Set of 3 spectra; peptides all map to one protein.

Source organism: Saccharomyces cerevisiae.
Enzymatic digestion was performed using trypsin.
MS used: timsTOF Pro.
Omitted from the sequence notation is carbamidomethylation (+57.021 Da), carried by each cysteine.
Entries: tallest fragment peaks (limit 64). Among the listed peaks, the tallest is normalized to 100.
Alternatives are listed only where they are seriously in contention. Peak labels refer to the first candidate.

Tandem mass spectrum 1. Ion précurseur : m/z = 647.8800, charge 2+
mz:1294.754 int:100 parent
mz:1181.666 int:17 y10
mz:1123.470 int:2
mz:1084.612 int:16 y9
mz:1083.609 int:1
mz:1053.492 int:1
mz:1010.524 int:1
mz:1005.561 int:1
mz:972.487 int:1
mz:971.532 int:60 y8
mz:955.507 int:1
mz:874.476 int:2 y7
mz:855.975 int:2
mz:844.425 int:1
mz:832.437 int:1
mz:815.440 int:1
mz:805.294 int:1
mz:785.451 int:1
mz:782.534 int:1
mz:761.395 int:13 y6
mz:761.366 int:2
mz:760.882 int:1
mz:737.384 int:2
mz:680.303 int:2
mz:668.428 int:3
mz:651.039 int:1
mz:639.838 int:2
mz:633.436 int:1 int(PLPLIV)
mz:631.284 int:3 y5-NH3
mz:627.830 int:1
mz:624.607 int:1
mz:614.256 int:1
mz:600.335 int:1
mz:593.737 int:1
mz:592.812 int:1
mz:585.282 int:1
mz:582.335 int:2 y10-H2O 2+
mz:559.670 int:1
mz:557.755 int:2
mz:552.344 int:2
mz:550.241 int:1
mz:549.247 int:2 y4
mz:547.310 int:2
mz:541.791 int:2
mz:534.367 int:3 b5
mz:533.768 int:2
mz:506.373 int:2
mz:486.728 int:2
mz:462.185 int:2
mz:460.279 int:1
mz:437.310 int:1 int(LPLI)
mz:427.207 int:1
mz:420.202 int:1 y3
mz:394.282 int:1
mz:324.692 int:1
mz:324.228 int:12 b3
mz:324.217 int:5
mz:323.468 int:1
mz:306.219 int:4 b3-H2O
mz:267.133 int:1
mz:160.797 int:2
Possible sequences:
* LPLPLIVEMNR, probability 99%

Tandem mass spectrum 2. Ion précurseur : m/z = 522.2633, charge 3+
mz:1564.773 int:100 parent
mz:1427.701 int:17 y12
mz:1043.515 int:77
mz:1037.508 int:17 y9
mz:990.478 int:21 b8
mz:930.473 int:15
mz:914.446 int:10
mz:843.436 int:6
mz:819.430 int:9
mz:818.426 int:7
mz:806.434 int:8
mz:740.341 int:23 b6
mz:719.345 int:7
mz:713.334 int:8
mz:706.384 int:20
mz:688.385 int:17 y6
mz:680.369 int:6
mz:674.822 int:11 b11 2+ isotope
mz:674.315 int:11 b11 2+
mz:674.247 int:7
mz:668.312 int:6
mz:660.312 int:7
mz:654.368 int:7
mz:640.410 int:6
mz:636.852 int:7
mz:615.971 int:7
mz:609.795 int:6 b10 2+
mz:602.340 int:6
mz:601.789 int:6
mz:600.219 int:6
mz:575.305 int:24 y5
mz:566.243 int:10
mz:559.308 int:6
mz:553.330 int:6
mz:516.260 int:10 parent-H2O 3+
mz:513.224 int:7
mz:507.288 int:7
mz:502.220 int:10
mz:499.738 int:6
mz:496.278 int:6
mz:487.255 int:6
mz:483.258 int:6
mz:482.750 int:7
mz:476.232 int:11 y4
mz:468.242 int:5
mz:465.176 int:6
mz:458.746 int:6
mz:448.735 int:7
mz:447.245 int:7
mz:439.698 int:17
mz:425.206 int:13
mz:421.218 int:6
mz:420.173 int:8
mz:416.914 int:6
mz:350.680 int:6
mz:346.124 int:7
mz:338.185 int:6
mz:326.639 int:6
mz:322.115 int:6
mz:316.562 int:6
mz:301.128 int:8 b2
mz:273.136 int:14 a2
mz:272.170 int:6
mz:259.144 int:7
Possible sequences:
* HYNLPDHLVEEAK, probability 99%

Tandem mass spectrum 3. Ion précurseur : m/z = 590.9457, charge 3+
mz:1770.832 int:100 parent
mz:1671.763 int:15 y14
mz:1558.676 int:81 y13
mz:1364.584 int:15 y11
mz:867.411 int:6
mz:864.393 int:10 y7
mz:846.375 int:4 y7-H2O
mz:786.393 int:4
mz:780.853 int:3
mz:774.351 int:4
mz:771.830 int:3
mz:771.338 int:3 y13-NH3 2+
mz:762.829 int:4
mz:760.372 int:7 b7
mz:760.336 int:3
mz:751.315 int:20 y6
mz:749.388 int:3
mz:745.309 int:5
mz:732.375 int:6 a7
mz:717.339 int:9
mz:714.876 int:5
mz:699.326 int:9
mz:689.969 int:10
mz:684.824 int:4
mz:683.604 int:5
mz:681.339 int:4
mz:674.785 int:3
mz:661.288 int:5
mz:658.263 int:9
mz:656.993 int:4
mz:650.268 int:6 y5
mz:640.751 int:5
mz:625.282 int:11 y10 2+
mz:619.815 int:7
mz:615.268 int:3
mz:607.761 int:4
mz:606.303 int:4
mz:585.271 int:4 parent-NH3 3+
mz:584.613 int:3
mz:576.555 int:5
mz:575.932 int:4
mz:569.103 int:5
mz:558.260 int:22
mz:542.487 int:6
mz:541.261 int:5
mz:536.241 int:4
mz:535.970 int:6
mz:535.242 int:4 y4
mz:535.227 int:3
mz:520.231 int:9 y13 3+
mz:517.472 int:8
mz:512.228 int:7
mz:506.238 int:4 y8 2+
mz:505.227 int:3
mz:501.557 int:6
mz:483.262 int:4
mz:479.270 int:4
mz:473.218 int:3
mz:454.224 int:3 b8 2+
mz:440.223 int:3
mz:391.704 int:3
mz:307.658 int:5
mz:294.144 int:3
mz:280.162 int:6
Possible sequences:
* VIGHDTHFLTDCMPK, probability 99%

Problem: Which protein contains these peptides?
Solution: Glycerol-3-phosphate O-acyltransferase 1 (SCT1, P32784).

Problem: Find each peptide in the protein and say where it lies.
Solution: VIGHDTHFLTDCMPK (162-176), LPLPLIVEMNR (373-383), HYNLPDHLVEEAK (414-426).

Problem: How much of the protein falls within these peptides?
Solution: 5%, that is 39 of 759 residues.